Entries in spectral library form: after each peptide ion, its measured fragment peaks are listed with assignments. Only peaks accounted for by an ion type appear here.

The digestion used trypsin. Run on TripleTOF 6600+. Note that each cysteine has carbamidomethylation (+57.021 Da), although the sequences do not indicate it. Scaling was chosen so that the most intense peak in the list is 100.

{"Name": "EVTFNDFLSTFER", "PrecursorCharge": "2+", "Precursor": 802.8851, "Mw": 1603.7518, "mz": [175.120, 201.121, 312.154, 639.311, 752.387, 899.453, 1014.503, 1128.532, 1275.604, 1376.639], "abundance": [20, 50, 20, 60, 50, 40, 50, 100, 50, 41], "annotation": ["y1", "a2", "b3-H2O", "y5", "y6", "y7", "y8", "y9", "y10", "y11"]}
Confidence: high, 99%

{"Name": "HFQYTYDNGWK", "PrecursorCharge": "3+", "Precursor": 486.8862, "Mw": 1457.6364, "mz": [136.073, 285.134, 395.184, 413.193, 576.250, 619.284, 660.286, 782.334, 1052.431], "abundance": [100, 43, 23, 47, 23, 54, 18, 71, 7], "annotation": ["imm(Y)", "b2", "b3-H2O", "b3", "b4", "y5", "b5-NH3", "y6", "b8-NH3"]}
Confidence: high, 99%

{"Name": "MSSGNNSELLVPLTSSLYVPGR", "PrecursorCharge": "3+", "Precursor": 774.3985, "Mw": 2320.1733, "mz": [211.144, 312.189, 329.191, 428.263, 591.208, 591.330, 595.328, 678.238, 704.402, 791.438, 878.469, 920.380, 979.507, 1033.462, 1092.610, 1114.531, 1132.531, 1189.643], "abundance": [19, 19, 56, 44, 12, 51, 50, 12, 34, 44, 36, 31, 38, 44, 12, 25, 100, 92], "annotation": ["int PL", "int PLT", "y3", "y4", "b6", "y5", "y11 2+", "b7", "y6", "y7", "y8", "b9", "y9", "b10", "y10", "b11-H2O", "b11", "y11"]}
Confidence: high, 99%

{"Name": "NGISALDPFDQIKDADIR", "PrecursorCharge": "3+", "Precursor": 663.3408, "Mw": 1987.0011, "mz": [172.072, 267.149, 268.128, 285.155, 288.203, 425.208, 426.201, 589.303, 659.344, 716.851, 773.393, 937.484, 958.523, 1073.553, 1317.680, 1432.712, 1616.818, 1703.858, 1816.952], "abundance": [43, 6, 16, 59, 63, 6, 9, 9, 66, 19, 22, 6, 6, 6, 13, 16, 13, 100, 9], "annotation": ["b2", "b3-H2O", "b3-NH3", "b3", "y2", "b5-H2O", "b5-NH3", "y5", "y11 2+", "y12 2+", "y13 2+", "y17 2+", "y8", "y9", "y11", "y12", "y14", "y15", "y16"]}
Confidence: high, 99%